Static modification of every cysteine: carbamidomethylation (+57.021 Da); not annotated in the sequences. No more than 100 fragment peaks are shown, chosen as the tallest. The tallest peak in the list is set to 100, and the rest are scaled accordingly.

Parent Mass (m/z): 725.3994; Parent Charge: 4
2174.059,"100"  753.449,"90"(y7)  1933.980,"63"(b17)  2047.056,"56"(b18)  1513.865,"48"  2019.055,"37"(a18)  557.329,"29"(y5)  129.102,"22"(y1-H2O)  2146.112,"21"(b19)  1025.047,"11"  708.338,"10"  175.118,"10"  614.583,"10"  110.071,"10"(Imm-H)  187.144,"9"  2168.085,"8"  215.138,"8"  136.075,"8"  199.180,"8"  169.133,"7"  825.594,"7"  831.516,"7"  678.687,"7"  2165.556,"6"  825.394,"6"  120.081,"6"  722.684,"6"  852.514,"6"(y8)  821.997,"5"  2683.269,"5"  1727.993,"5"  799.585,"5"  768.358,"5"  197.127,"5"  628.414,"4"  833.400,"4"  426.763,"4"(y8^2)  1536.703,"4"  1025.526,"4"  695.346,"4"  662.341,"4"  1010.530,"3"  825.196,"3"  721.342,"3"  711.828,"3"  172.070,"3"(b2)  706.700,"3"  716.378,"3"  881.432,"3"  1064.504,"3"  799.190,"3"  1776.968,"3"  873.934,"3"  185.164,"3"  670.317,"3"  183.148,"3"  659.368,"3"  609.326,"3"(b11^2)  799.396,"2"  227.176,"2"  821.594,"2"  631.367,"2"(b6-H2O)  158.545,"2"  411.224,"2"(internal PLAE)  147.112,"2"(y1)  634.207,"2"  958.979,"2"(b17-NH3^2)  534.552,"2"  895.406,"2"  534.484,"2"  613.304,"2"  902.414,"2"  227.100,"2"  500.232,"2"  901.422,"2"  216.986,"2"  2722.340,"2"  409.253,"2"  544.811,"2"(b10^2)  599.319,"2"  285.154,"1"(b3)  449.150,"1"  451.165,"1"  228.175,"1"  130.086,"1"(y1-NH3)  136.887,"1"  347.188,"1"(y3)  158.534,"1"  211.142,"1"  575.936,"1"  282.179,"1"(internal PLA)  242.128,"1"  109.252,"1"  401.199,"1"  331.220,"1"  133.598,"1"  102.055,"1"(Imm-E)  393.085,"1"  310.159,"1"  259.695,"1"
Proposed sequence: GNIVKHPLTQELKECEGIVPVPLAEK [90%]
Molecular formula: C129H216N34O39S | Precursor error: +0.0 ppm | Intensity explained: 45% | Bonds covered: 10 of 25 | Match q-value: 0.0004 | Protein match: Small ribosomal subunit protein bS6m (MRPS6, P82932) | Position in protein: 91-116 | Neutral mass: 2897.568 Da | Residues whose order the peaks leave open: G1-N2, V4-Q10, L12-G17, P20-V21, P22-L23, A24-E25

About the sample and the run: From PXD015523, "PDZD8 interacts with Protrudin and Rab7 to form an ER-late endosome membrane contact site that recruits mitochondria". Biological source: Homo sapiens. Conditions of this sample: strain: HCT116; material: cells; treatment: DSP crosslinking; extract: immunoprecipitation, on-bead tryptic digest. The digestion used trypsin. The peptides were measured on Q Exactive Plus. Fragment m/z values are singly charged equivalents where a charge could be assigned, and as recorded otherwise.